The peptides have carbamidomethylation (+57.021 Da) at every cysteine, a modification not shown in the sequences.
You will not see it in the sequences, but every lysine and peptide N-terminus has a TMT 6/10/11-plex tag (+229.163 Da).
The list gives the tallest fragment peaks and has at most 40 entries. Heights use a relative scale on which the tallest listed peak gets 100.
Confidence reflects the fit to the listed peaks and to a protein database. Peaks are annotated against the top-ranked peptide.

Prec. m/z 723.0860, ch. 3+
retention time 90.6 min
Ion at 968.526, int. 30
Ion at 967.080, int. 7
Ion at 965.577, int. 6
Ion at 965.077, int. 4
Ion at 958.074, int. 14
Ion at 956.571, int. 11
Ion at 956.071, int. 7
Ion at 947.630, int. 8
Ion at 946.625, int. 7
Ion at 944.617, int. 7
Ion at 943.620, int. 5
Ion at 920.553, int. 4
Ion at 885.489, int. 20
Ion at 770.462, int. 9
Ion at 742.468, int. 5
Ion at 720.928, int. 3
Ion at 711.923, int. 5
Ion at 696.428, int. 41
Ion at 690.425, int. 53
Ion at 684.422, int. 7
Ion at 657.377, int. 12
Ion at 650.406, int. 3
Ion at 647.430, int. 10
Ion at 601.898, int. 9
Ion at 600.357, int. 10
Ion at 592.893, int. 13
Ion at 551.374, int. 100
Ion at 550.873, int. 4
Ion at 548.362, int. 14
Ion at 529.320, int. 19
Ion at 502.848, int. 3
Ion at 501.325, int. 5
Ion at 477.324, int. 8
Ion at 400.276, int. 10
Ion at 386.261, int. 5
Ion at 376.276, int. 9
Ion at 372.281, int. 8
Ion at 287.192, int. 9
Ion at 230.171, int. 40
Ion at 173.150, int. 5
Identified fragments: y1 +K (376.276); y2 +T (477.324); y3 +A (548.362); y4 +V (647.430); y5^2 +K (502.848); y6^2 +P (551.374); b1 +G (287.192); b2 +L (400.276); b3 +E (529.320); b4 +A (600.357); b5 +G (657.377); b6 +L (770.462); b7 +D (885.489); y7-98^2 (592.893); y8-98^2 (650.406); b8-98 (968.526); b10-98^2 (711.923); a2 (372.281); a3 (501.325); a6 (742.468); precursor-98^3 (690.425); intact tag (230.171)
Candidates, best first:
1. GLEAGLDT(+79.97)PKVATK (prob. 0.99)
Theoretical neutral mass: 2166.2270 Da; Error: +4.2 ppm; Explained intensity: 72%; Backbone bonds with an ion: 13 of 13; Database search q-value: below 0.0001; Source protein: Protein phosphatase 1 regulatory subunit 29 (Elfn2, Q68FM6); Taxon: Mus musculus; Observed mass: 2166.236 Da; Residues the ladder does not order: none

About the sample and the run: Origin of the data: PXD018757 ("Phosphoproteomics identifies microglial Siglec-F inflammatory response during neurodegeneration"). Species of origin: Mus musculus. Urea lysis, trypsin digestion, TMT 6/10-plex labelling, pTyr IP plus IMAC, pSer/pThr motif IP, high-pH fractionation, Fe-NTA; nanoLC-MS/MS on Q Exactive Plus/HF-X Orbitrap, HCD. Sample details: method: TMT labelled, phosphopeptide enrichment, LC-MS/MS. The enzyme used for digestion was trypsin. Peptide fragmentation: HCD.